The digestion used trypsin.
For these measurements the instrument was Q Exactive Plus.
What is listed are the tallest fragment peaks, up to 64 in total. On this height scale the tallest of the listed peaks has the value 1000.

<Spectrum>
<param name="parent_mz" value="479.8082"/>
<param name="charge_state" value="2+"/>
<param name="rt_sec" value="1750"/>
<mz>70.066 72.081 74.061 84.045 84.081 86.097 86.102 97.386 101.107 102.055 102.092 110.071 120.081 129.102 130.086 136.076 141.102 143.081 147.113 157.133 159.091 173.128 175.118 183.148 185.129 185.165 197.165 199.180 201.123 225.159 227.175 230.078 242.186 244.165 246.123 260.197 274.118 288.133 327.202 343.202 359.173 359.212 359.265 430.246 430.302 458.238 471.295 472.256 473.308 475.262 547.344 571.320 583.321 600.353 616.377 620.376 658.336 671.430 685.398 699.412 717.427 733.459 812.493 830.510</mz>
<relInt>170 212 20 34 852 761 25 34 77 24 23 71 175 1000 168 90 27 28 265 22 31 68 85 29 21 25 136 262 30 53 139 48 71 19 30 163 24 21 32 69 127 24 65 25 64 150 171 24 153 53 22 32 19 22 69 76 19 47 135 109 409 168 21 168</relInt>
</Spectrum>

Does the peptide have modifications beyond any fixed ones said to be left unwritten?
Negative.

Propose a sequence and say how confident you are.
KITWAVIK, probability 0.99

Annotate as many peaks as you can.
imm(V) 72.081; imm(T) 74.061; imm(K-17) 84.081; imm(L/I) 86.097; a1 101.107; y1-18 129.102; y1-17 130.086; y1 147.113; imm(W) 159.091; b2-17 225.159; b2 242.186; y2 260.197; int TWA 359.173; y6^2 359.212; y3 359.265; y4 430.302; int TWAV 458.238; p-17^2 471.295; int ITWA 472.256; b5-17 583.321; b5 600.353; y5 616.377; b6 699.412; y6 717.427; b7 812.493; y7 830.510